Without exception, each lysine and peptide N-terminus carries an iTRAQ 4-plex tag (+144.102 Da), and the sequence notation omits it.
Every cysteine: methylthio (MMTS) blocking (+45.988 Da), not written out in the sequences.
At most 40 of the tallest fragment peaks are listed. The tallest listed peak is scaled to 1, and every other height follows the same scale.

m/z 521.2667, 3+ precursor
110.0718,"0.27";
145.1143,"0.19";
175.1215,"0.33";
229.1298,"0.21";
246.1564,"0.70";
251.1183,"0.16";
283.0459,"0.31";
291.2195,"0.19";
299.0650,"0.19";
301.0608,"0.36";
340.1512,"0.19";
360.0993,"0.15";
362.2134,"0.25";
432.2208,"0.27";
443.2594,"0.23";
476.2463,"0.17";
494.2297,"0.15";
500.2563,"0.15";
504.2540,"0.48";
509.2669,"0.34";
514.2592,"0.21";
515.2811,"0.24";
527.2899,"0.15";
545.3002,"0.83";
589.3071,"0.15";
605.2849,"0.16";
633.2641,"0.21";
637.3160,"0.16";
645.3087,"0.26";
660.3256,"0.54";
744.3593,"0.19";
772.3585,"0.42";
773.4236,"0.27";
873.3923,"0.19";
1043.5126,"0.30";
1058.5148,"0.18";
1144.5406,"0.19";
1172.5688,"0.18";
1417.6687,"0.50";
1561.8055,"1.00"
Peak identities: 1561.81 = p+; 545.30 = y5+; 246.16 = y2+; 660.33 = y6+; 772.36 = b5-NH3+; 175.12 = y1+; 773.42 = y7+; 432.22 = y4+; 229.13 = y2-NH3+; 514.26 = internal-ERID; 476.25 = a3+; 527.29 = y5-H2O+; 500.26 = b7-H2O++
Possible sequences:
* ETEERIDIGEAR [0.99]
Mods: only the fixed ones
Molecular formula: C61[13C]3H108N19[15N]O25
Monoisotopic mass: 1560.7865 Da
Share of listed intensity explained: 45%
Bond coverage: 6 of 11
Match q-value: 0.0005
Protein: Lon protease (lon-2, B7J6T4)
Position in protein: 316-327
Taxon: Acidithiobacillus ferrooxidans
Measured neutral mass: 1560.778 Da
Order not shown by the fragments: E1-R5, G9-E10

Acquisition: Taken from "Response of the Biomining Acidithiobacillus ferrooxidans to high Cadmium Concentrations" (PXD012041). Source organism: Acidithiobacillus ferrooxidans ATCC 53993. The study asks how the biomining acidophile Acidithiobacillus ferrooxidans ATCC 53993 copes with high cadmium concentrations. Cells grown without cadmium, cells adapted to 100 mM CdSO4 and cells given a 60 min shock in 75 mM CdSO4 were compared by iTRAQ 4-plex quantitative proteomics. The three labelled samples were pooled into one mix, which was injected three times as technical replicates. Cells washed, sonicated; proteins precipitated, reduced (TCEP), alkylated (MMTS), trypsin-digested, iTRAQ 4-plex labelled (114 control, 115 adapted 100 mM CdSO4, 116 75 mM CdSO4 shock), pooled; nanoLC C18 250 min gradient, TripleTOF 5600 IDA. Sample details: strain: ATCC 53993; material: cells; itraq mix: control (114), adapted to 100 mM CdSO4 (115), 60 min shock in 75 mM CdSO4 (116). The protease used was trypsin. Tandem mass spectra were obtained on TripleTOF 5600.